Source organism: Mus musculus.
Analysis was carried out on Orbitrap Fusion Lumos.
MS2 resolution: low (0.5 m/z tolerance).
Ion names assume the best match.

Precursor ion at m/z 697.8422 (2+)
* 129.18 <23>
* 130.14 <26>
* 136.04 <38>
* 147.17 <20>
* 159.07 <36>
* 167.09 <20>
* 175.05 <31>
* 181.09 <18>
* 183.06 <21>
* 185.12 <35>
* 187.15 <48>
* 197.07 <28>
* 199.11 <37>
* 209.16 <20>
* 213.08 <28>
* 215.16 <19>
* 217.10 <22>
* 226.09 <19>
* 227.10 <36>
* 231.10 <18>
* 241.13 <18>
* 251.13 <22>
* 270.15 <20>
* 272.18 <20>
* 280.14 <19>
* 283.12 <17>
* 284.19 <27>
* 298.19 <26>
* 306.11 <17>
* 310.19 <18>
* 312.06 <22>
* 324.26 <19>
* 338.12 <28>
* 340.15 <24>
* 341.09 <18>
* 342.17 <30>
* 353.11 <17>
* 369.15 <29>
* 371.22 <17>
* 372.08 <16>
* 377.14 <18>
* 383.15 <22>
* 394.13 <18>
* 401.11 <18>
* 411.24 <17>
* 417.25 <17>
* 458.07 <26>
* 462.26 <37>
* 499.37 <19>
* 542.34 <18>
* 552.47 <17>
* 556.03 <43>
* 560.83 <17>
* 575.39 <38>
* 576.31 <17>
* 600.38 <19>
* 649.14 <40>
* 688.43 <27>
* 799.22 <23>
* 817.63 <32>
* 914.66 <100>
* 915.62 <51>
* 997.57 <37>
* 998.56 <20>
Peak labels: 175.05 = y1, 306.11 = y2, 462.26 = y4, 575.39 = y5, 688.43 = y6, 817.63 = y7, 914.66 = y8, 187.15 = b2, 997.57 = y9-H3PO4, 556.03 = y10-H3PO4(2+), 383.15 = b4-H3PO4, 159.07 = a2, 272.18 = a3, 649.14 = parent-H3PO4(2+), 576.31 = y5 isotope, 915.62 = y8 isotope, 998.56 = y9-H3PO4 isotope
Best candidate: GEIT[+79.9663]PELLGVMR [0.99]
Elemental formula: C57H100N15O21PS
Theoretical neutral mass: 1393.6677 Da
Precursor error: +1.6 ppm
Explained intensity: 37%
Species: Mus musculus
Stretches of unproven order: G1-E2, I3-T4, G9-V10